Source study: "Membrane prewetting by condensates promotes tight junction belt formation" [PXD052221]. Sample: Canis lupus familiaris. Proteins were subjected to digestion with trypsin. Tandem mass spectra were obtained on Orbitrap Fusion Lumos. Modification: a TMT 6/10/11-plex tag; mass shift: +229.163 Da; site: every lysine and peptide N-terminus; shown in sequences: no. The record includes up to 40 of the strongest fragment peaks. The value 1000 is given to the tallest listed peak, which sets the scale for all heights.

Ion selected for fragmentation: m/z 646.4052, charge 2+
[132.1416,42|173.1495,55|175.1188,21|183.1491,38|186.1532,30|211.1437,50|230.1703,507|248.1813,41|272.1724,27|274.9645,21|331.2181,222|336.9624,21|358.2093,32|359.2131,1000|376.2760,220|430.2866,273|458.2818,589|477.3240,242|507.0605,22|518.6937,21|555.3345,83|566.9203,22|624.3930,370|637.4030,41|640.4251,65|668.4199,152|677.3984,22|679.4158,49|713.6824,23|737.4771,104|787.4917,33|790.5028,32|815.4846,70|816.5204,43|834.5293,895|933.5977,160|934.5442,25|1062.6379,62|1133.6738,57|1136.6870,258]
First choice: EVPIFTK
Match confidence: 99%
Mods: only the fixed ones | Calculated monoisotopic mass: 1290.7953 Da | Precursor mass error: +0.4 ppm | Cleavages seen: 6 of 6 | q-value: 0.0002 | Precursor neutral mass: 1290.796 Da | Order not fixed by the main ion series: none
Matched peaks: 183.1491 PI-CO internal, 211.1437 PI internal, 230.1703 cleaved tag, 331.2181 a1, 359.2131 b1, 376.2760 y1, 430.2866 a2, 458.2818 b2, 477.3240 y2, 555.3345 b3, 624.3930 y3, 637.4030 precursor-H2O^2, 640.4251 a4, 668.4199 b4, 737.4771 y4, 787.4917 a5, 815.4846 b5, 816.5204 y5-H2O, 834.5293 y5, 933.5977 y6